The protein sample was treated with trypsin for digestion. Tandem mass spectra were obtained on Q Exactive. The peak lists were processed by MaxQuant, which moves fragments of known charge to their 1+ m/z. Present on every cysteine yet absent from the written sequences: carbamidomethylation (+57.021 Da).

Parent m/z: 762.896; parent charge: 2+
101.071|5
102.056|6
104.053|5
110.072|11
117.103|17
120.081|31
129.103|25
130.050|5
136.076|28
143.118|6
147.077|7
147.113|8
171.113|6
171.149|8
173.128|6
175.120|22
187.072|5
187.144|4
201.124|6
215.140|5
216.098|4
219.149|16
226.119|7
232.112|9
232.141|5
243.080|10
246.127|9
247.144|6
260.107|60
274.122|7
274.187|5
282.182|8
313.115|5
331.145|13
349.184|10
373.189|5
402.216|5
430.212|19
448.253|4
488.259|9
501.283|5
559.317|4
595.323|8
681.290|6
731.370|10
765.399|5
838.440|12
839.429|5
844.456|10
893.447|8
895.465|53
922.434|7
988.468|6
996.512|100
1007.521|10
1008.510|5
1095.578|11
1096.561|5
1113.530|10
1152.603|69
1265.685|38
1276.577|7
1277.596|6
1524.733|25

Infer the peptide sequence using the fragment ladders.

Precursor m/z = 762.896, charge = 2+, neutral mass = 1523.777 Da.

y fragments, read from the C-terminus, starting with one water and one proton (19.018):
y1 175.120: +156.102 = R
y3 349.184: +174.064 = a gap consistent with S + S
y4 448.253: +99.069 = V
y5 595.323: +147.070 = F
y? 838.440: +243.117 = a gap that fits D + K, or G + W, or R + S (order open)
y? 895.465: +57.025 = G
y? 996.512: +101.047 = T
y? 1095.578: +99.066 = V
y? 1152.603: +57.025 = G
y? 1265.685: +113.082 = L/I
How far from the last y ion to MH+? 259.10 = a gap that fits C(+57.02) + V, or M + Q (order open)

For the b series, read from the N-terminus and start from a proton (1.007):
b2 260.107: +259.100 = a gap that fits C(+57.02) + V, or M + Q (order open)
b3 373.189: +113.082 = L/I
b4 430.212: +57.023 = G

That gives <259.100>LGVTG<243.117>FV<174.064>R; these steps do not settle the rest. Any L could be I.

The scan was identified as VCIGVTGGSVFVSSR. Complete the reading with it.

259.100 Da is VC(+57.02), whose residues add up to 259.099.
243.117 Da is GSV, whose residues add up to 243.122.
174.064 Da is SS, whose residues add up to 174.064.
The peptide's calculated mass is 1523.777 Da.

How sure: confident
Assignments: 175.120 -> y1+ +R | 349.184 -> y3+ +SS | 448.253 -> y4+ +V | 595.323 -> y5+ +F | 838.440 -> y8+ +GSV | 895.465 -> y9+ +G | 996.512 -> y10+ +T | 1095.578 -> y11+ +V | 1152.603 -> y12+ +G | 1265.685 -> y13+ +I | 260.107 -> b2+ +VC | 373.189 -> b3+ +I | 430.212 -> b4+ +G | 232.112 -> a2+ | 402.216 -> a4+ | 143.118 -> int IG-CO | 171.113 -> int IG | 173.128 -> int VT-CO | 201.124 -> int VT | 216.098 -> int TGG | 219.149 -> int VF-CO | 246.127 -> int CI-CO | 247.144 -> int VF | 274.122 -> int CI | 331.145 -> int CIG | 120.081 -> F immonium